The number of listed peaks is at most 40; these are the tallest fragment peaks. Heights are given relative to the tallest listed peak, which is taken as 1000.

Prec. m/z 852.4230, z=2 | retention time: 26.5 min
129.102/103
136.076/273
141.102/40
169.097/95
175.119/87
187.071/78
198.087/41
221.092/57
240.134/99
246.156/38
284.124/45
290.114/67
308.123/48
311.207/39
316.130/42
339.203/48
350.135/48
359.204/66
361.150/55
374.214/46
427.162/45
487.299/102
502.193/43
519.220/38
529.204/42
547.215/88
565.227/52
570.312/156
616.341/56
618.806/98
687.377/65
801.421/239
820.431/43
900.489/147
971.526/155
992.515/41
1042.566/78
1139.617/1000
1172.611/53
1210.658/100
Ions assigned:
- 175.119: y_1+
- 246.156: y_2+
- 374.214: y_3+
- 487.299: y_4+
- 616.341: y_5+
- 687.377: y_6+
- 801.421: y_7+
- 900.489: y_8+
- 971.526: y_9+
- 1042.566: y_10+
- 1139.617: y_11+
- 570.312: y_11++
- 1210.658: y_12+
- 187.071: b_2+
- 350.135: b_3+
- 565.227: b_6+
- 547.215: b_6-H2O+
- 141.102: internal-AP-CO
- 169.097: internal-AP
- 221.092: internal-YG
- 240.134: internal-APA
- 290.114: internal-YGS-H2O
- 308.123: internal-YGS
- 339.203: internal-PAAV
- 136.076: Y immonium
Proposed peptide: GEYGSAPAAVNAELQAR (99%)
Modifications: none
Molecular formula: C72H114N22O26
Calculated monoisotopic mass: 1702.8275 Da
Mass error: +2.3 ppm
Bond coverage: 14 of 16
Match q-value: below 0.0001
Protein match: Oxaloacetate decarboxylase 2, subunit alpha (VSAL_I0639, B6EGA9)
Residues: 372-388
Protein's organism: Aliivibrio salmonicida
Observed mass: 1702.831 Da
Order taken from the database: G1-E2, G4-S5

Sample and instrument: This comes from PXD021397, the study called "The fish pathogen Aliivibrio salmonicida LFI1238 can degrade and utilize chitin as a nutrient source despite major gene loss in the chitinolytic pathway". organism=Aliivibrio salmonicida LFI1238. Recorded for this sample: strain: LFI1238; medium: minimal medium with 1% beta-chitin as sole carbon source; time: mid-exponential phase. Digestion of the proteins employed trypsin. Spectra from Q Exactive, fragmentation method HCD.